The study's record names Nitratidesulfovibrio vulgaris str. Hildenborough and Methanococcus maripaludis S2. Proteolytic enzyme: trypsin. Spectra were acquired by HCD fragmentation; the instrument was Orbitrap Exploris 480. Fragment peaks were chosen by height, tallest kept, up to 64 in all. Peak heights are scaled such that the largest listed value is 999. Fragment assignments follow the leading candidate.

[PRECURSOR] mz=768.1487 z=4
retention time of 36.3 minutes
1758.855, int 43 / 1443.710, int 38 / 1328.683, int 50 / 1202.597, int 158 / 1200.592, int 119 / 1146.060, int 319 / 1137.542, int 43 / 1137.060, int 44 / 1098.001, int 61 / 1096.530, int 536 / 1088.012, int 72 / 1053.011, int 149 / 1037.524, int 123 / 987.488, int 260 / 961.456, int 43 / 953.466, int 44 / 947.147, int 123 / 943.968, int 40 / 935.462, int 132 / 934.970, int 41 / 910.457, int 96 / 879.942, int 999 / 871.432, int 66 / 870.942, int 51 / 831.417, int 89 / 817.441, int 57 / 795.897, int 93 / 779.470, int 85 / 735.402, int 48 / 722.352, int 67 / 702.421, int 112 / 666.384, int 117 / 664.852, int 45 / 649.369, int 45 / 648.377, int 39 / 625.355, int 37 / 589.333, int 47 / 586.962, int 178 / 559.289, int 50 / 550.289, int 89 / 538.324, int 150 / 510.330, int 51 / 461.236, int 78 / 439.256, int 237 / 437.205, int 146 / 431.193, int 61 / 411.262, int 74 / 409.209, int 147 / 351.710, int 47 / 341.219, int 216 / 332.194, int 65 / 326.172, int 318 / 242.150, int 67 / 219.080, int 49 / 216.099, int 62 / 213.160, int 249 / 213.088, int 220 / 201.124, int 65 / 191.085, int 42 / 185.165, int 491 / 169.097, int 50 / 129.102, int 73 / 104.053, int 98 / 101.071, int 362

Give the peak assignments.
332.194 (y3+); 461.236 (y4+); 589.333 (y5+); 702.421 (y6+); 351.710 (y6++); 817.441 (y7+); 1037.524 (y9+); 1200.592 (y10+); 1328.683 (y11+); 664.852 (y11++); 1443.710 (y12+); 722.352 (y12++); 795.897 (y13++); 831.417 (y14++); 1758.855 (y15+); 879.942 (y15++); 586.962 (y15+++); 943.968 (y16++); 987.488 (y17++); 1053.011 (y18++); 1096.530 (y19++); 1146.060 (y20++); 1202.597 (y21++); 910.457 (y24+++); 213.160 (b2+); 341.219 (b3+); 666.384 (b6+); 779.470 (b7+); 129.102 (y1-H2O+); 201.124 (y2-NH3+); 870.942 (y15-H2O++); 871.432 (y15-NH3++); 934.970 (y16-H2O++); 935.462 (y16-NH3++); 1088.012 (y19-NH3++); 1137.060 (y20-H2O++); 1137.542 (y20-NH3++); 648.377 (b6-H2O+); 185.165 (a2+); 169.097 (int. PA); 191.085 (int. SM-CO); 213.088 (int. PD); 216.099 (int. SQ); 219.080 (int. SM); 242.150 (int. IQ); 326.172 (int. PDI); 431.193 (int. PAFD); 439.256 (int. PDIL); 538.324 (int. PDILV); 559.289 (int. PAFDK); 625.355 (int. PDILVS); 101.071 (immonium Q); 104.053 (immonium M)

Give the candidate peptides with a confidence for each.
{"VIQPDILVSMSQPAFDKYGYDLKENAK": "confident"}

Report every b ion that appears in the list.
b2, b3, b6 and b7.

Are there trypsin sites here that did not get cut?
Missed sites: 2, after K17 and K23.

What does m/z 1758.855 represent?
m/z 1758.855, ion y15+, the last 15 residues (PAFDKYGYDLKENAK), charge 1+.